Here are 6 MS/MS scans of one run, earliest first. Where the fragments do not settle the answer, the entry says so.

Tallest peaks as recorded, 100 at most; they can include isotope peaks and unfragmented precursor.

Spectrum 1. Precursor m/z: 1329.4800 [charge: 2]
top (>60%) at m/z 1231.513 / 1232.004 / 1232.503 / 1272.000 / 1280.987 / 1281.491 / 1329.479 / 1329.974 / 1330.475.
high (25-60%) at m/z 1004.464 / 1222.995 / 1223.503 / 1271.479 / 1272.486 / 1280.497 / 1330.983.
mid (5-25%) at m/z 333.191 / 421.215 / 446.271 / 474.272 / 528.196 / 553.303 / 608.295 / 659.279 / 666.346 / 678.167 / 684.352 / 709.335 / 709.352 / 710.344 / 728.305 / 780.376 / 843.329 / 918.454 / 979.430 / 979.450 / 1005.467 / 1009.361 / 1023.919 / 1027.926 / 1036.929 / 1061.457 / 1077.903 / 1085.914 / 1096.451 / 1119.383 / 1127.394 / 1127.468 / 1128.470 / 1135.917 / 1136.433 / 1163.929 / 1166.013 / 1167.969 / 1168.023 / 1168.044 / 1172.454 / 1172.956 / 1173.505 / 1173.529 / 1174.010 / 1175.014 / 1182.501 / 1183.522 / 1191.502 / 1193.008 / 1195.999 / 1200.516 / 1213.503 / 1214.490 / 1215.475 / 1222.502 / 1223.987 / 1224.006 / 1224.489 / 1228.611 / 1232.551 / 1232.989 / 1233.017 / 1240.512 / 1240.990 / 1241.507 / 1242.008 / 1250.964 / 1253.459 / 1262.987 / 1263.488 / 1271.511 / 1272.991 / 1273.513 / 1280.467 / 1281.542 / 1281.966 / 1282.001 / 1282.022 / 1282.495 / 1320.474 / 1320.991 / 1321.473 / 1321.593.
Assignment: KYS(ph)ISS(ph)DNS(ph)DTTDSHATSTSASR
Confidence: 50%
Lower-ranked matches: KYSIS(ph)S(ph)DNS(ph)DTTDSHATSTSASR, probability 40%
Matched peaks, taking the likeliest candidate:
mz,ion
333.191,y3
608.295,y6
709.352,y7
780.376,y8
1004.464,y10
1321.593,y13
659.279,b5
474.272,b4-H3PO4
728.305,b6-H3PO4
843.329,b7-H3PO4
1280.497,parent-H3PO4++
1320.474,parent-H2O++
1320.991,parent-NH3++
1329.479,parent++
1005.467,y10 isotope
1280.987,parent-H3PO4++ isotope
1281.491,parent-H3PO4++ 2nd isotope
1282.001,parent-H3PO4++ 3rd isotope
1329.974,parent++ isotope
1330.475,parent++ 2nd isotope
1330.983,parent++ 3rd isotope

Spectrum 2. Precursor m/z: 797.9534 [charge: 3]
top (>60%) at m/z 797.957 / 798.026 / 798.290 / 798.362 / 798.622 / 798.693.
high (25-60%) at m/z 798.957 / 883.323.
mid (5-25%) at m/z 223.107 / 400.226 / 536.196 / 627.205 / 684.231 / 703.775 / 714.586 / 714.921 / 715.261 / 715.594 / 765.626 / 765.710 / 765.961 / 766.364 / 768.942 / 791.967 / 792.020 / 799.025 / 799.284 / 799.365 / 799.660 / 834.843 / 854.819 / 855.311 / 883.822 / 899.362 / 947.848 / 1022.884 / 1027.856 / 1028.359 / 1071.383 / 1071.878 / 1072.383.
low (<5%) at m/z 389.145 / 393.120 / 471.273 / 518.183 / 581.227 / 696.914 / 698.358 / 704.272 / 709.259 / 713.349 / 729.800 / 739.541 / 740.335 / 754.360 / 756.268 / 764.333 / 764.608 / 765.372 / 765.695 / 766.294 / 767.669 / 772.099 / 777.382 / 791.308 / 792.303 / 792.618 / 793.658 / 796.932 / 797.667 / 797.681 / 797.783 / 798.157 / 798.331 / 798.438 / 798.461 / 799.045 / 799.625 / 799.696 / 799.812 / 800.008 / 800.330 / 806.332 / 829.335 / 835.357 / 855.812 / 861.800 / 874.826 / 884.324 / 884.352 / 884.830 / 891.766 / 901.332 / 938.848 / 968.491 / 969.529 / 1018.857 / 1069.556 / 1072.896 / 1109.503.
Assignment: SYSC(cam)EGPEEES(ph)EDDSHLEGR
Confidence: 80%
Lower-ranked matches: SYSC(cam)EGPEEESEDDS(ph)HLEGR, probability 10%
Matched peaks, taking the likeliest candidate:
mz,ion
698.358,y6
854.819,y14++
883.323,y15++
947.848,y16++
1027.856,y17++
1071.383,y18++
714.586,y18+++
768.942,y19+++
627.205,b5
684.231,b6
874.826,y15-NH3++
938.848,y16-H2O++
1018.857,y17-H2O++
223.107,a2
797.957,parent+++
714.921,y18+++ isotope
715.261,y18+++ 2nd isotope
715.594,y18+++ 3rd isotope
798.290,parent+++ isotope
883.822,y15++ isotope
884.324,y15++ 2nd isotope
884.830,y15++ 3rd isotope
1028.359,y17++ isotope
1071.878,y18++ isotope
1072.383,y18++ 2nd isotope

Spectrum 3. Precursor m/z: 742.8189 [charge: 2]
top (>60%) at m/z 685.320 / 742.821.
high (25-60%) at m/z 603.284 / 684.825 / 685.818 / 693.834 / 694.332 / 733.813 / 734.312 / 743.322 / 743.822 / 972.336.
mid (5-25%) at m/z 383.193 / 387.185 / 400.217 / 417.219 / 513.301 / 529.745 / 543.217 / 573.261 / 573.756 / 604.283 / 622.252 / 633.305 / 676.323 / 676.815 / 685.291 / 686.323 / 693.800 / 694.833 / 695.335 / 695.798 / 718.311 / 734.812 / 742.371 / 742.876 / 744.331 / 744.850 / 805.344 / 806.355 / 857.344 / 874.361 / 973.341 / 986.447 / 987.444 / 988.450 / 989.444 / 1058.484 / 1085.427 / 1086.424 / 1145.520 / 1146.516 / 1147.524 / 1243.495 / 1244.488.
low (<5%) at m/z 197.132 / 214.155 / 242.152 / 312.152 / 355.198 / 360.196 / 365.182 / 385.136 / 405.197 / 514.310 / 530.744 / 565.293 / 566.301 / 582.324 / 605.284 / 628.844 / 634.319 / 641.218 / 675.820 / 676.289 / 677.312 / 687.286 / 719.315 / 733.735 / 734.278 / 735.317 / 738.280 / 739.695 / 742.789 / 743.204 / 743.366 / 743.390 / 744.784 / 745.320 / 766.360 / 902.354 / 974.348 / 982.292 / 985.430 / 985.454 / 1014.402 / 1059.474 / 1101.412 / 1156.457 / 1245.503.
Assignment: QLSALS(ph)SDGEGQGR
Confidence: 99%
Lower-ranked matches: none
Explained intensity: 64% | Cleavages seen: 9 of 13 | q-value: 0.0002
Matched peaks:
mz,ion
360.196,y3
417.219,y4
603.284,y6
718.311,y7
805.344,y8
972.336,y9
1085.427,y10
543.217,y10++
1156.457,y11
1243.495,y12
622.252,y12++
242.152,b2
400.217,b4
513.301,b5
874.361,y9-H3PO4
987.444,y10-H3PO4
1058.484,y11-H3PO4
529.745,y11-H3PO4++
1145.520,y12-H3PO4
573.261,y12-H3PO4++
312.152,b3-NH3
383.193,b4-NH3
582.324,b6-H3PO4
214.155,a2
693.834,parent-H3PO4++
733.813,parent-H2O++
742.821,parent++
604.283,y6 isotope
605.284,y6 2nd isotope
694.332,parent-H3PO4++ isotope
694.833,parent-H3PO4++ 2nd isotope
695.335,parent-H3PO4++ 3rd isotope
719.315,y7 isotope
734.312,parent-H2O++ isotope
734.812,parent-H2O++ 2nd isotope
735.317,parent-H2O++ 3rd isotope
743.322,parent++ isotope
743.822,parent++ 2nd isotope
744.331,parent++ 3rd isotope
973.341,y9 isotope
974.348,y9 2nd isotope
988.450,y10-H3PO4 isotope
1086.424,y10 isotope
1146.516,y12-H3PO4 isotope
1147.524,y12-H3PO4 2nd isotope
1244.488,y12 isotope

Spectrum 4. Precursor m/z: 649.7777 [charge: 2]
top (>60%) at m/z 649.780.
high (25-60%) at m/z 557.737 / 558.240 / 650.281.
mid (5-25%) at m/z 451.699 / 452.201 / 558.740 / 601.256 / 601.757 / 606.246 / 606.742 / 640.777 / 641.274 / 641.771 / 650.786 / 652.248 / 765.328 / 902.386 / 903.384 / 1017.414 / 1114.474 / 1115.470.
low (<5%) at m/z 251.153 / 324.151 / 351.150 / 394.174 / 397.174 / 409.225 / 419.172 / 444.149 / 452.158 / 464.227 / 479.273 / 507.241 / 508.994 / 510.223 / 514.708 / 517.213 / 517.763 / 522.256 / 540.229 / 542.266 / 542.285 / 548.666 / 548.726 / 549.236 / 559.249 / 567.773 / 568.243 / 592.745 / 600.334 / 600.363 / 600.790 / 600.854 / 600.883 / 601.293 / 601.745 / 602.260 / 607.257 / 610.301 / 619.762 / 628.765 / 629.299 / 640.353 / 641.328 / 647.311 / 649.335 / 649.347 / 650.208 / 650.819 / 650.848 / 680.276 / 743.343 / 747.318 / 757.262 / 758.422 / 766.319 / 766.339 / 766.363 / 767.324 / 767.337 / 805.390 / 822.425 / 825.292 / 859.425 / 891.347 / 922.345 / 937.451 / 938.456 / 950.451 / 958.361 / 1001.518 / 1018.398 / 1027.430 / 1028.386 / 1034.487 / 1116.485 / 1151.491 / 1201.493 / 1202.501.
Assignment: PSPDHLY(ph)SFR
Confidence: 99%
Lower-ranked matches: none
Explained intensity: 75% | Cleavages seen: 7 of 9 | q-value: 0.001
Matched peaks:
mz,ion
409.225,y3
652.248,y4
765.328,y5
902.386,y6
451.699,y6++
1017.414,y7
1114.474,y8
557.737,y8++
1201.493,y9
601.256,y9++
397.174,b4
647.311,b6
747.318,y5-H2O
548.726,y8-H2O++
549.236,y8-NH3++
592.745,y9-NH3++
629.299,b6-H2O
600.790,parent-H3PO4++
640.777,parent-H2O++
649.780,parent++
444.149,int(LY(ph)S)
452.201,y6++ isotope
558.240,y8++ isotope
558.740,y8++ 2nd isotope
601.757,y9++ isotope
602.260,y9++ 2nd isotope
641.274,parent-H2O++ isotope
641.771,parent-H2O++ 2nd isotope
650.281,parent++ isotope
650.786,parent++ 2nd isotope
766.339,y5 isotope
767.337,y5 2nd isotope
903.384,y6 isotope
1115.470,y8 isotope
1202.501,y9 isotope

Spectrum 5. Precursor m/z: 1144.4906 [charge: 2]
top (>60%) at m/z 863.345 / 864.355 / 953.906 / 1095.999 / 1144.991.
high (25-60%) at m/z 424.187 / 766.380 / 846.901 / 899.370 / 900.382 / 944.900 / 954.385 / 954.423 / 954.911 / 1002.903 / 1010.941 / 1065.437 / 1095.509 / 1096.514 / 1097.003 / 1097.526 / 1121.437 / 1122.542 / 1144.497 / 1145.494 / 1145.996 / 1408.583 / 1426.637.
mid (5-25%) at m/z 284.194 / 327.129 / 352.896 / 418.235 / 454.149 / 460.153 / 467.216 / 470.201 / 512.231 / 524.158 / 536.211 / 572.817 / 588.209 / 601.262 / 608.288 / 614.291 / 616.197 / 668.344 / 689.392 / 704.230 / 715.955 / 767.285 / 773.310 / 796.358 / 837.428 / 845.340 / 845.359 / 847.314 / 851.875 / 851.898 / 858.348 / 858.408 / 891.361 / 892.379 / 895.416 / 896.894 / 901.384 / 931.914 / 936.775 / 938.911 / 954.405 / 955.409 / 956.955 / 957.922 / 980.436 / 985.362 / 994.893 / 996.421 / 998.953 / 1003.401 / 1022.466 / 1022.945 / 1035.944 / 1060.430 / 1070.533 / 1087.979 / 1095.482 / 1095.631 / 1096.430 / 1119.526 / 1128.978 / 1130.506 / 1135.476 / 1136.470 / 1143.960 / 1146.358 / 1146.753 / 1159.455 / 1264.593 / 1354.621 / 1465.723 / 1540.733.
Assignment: LGIPDENFEDHSAPPS(ph)PEEK
Confidence: 35%
Lower-ranked matches: none
Matched peaks:
mz,ion
863.345,y7
954.385,y16++
1002.903,y17++
284.194,b3
1130.506,b10
1354.621,b12
845.340,y7-H2O
953.906,y17-H3PO4++
1408.583,b13-NH3
957.922,b18-H3PO4++
1022.466,b19-H3PO4++
1095.509,parent-H3PO4++
1135.476,parent-H2O++
1144.497,parent++
954.405,y17-H3PO4++ isotope
954.911,y17-H3PO4++ 2nd isotope
955.409,y17-H3PO4++ 3rd isotope
1003.401,y17++ isotope
1144.991,parent++ isotope
1145.494,parent++ 2nd isotope
1145.996,parent++ 3rd isotope

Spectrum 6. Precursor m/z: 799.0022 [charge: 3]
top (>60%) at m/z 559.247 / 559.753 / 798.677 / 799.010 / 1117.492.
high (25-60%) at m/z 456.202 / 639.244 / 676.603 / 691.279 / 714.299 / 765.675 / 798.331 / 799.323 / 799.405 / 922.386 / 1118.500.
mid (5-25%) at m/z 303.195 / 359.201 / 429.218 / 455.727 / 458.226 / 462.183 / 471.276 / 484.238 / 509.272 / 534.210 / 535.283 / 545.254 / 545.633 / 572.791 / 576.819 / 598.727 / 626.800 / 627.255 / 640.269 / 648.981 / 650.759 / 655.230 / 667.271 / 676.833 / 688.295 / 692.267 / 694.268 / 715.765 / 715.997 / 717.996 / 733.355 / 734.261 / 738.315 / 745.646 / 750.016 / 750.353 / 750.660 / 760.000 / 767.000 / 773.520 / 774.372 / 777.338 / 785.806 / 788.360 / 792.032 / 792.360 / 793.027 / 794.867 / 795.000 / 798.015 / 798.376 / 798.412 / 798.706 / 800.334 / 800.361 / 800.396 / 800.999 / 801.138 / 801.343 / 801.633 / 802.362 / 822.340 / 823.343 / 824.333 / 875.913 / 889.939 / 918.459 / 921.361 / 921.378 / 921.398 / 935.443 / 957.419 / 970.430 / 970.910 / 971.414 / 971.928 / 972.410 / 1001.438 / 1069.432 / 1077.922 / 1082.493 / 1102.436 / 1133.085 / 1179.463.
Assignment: DGSPVPSS(ph)PFQVPVTEGC(cam)DPSR
Confidence: 60%
Lower-ranked matches: DGSPVPS(ph)SPFQVPVTEGC(cam)DPSR, probability 15%
Matched peaks, taking the likeliest candidate:
mz,ion
359.201,y3
691.279,y6
921.378,y8
1117.492,y10
559.247,y10++
794.867,y14++
456.202,b5
1179.463,b11
799.010,parent+++
559.753,y10++ isotope
1118.500,y10 isotope

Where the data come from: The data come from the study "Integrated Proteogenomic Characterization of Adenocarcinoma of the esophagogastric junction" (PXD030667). Species: Homo sapiens. Protease: trypsin. Recorded on autoflex.